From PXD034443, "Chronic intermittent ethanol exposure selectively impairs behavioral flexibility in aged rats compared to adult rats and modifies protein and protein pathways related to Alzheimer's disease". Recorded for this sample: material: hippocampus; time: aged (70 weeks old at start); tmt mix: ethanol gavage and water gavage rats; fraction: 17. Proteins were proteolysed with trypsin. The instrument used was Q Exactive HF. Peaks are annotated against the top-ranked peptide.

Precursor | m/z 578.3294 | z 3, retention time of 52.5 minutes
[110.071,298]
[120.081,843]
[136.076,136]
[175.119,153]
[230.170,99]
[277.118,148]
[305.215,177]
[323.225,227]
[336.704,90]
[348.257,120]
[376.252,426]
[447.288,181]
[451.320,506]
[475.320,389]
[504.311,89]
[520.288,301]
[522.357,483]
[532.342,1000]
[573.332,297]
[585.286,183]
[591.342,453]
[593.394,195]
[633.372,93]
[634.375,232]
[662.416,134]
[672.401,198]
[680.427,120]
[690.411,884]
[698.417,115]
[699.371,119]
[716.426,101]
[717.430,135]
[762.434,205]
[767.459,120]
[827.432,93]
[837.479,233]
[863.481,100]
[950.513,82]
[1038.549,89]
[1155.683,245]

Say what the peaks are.
120.08	Imm-F
277.12	int(FE)
305.22	tag ion
348.26	a(1)
376.25	b(1)
451.32	y(1)
504.31	b(3)
522.36	y(2)
573.33	b(4)-18
591.34	b(4)
593.39	y(3)
662.42	y(4)-18
672.40	b(5)-18
680.43	y(4)
690.41	b(5)
767.46	y(5)
837.48	b(6)

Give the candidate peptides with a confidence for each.
(+304.21)-AGASVFESSAAK(+304.21) (confidence 98%)

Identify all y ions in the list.
y1, y2, y3, y4 and y5.